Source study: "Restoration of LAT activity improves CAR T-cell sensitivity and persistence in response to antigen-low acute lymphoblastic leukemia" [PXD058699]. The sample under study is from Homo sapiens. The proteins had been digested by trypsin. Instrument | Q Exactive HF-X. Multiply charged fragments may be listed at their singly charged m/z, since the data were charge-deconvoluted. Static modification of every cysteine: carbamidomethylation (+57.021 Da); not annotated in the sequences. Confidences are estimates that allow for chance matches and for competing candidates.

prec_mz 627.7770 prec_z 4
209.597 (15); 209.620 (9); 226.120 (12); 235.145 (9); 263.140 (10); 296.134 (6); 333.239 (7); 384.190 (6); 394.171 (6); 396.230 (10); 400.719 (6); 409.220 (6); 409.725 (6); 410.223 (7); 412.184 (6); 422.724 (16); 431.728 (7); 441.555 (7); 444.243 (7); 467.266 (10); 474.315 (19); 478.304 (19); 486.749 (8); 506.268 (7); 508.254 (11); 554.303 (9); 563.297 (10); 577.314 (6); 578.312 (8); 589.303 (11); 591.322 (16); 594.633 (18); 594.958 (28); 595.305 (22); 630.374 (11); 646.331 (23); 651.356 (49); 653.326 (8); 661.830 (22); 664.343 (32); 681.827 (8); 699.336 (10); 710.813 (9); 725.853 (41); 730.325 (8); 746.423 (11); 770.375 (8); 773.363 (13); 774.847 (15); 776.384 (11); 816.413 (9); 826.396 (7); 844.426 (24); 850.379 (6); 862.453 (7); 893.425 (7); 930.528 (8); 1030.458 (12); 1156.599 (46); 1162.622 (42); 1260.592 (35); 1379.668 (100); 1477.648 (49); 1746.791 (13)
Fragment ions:
ion	m/z
y6	651.356
y14-H3PO4	1477.648
y12-H3PO4	1260.592
b7	664.343
b9-H2O	844.426
b7-H2O	646.331
b9-H2O^2+	422.724
y15-H3PO4^2+	774.847
y17-H3PO4	1746.791
y4	467.266
b6	563.297
y3	396.230
y5	554.303
y13-H3PO4^2+	710.813
b11-H2O^2+	486.749
b5	506.268
b9^2+	431.728
b9	862.453
int. PALHGT	577.314
y8-H3PO4^2+ M+1	409.725
y8-H3PO4^2+	409.220
Putative peptide: SPALHGTPTAGCGS(+79.97)R(+6.02)GPS(+79.97)PSASQR(+6.02)
Confidence in the match: 0.98
Alternative assignments: n/a
Formula: C82[13C]12H156N34O40P2S | Calculated mass: 2507.0817 Da | Error: -1.1 ppm | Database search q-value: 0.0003 | Protein match: Structure-specific endonuclease subunit SLX4 (SLX4, Q8IY92) | Residues: 584-607 | Residues whose order the peaks leave open: S1-H5, P8-T9, A10-S18, S22-R24